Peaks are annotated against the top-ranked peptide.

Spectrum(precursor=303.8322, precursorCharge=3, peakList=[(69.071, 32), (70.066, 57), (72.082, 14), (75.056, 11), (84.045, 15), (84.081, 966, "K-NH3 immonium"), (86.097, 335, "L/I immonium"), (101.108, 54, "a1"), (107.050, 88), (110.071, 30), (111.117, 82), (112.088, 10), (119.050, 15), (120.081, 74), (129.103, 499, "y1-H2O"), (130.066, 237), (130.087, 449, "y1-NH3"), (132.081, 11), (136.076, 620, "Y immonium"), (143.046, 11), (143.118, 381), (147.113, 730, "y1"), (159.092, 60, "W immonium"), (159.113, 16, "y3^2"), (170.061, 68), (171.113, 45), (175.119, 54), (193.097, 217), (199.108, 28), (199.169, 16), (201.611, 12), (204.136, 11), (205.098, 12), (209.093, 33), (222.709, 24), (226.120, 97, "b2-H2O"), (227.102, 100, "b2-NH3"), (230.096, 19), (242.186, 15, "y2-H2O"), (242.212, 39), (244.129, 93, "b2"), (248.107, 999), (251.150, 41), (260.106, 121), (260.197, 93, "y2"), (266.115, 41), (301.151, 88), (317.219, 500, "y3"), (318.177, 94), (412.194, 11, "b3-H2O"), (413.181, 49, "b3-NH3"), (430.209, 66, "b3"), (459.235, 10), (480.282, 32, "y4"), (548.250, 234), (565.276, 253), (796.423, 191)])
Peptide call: KDWYGIK (near certain)
Formula: C44H64N10O11; Theoretical neutral mass: 908.4756 Da; Share of listed intensity explained: 56%; Source protein: Small ribosomal subunit protein eS1 (RPS1, A0A8S8ZXF1); Taxon: Sordaria macrospora; Measured neutral mass: 908.475 Da; Order not fixed by the main ion series: K1-D2

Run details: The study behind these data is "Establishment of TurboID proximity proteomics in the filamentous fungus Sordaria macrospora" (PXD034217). In terms of species, the sample is from Sordaria macrospora. Experimental condition: material: mycelium; medium: Sordaria Westergaard's medium with 50 nM biotin and 40 mg/L arginine; time: 4 days growth; treatment: biotin boost 10 µM, 30 min; extract: biotin affinity purification (Strep-Tactin). The protease here was trypsin. Which instrument? Q Exactive HF. Fragment m/z values are singly charged equivalents where a charge could be assigned, and as recorded otherwise.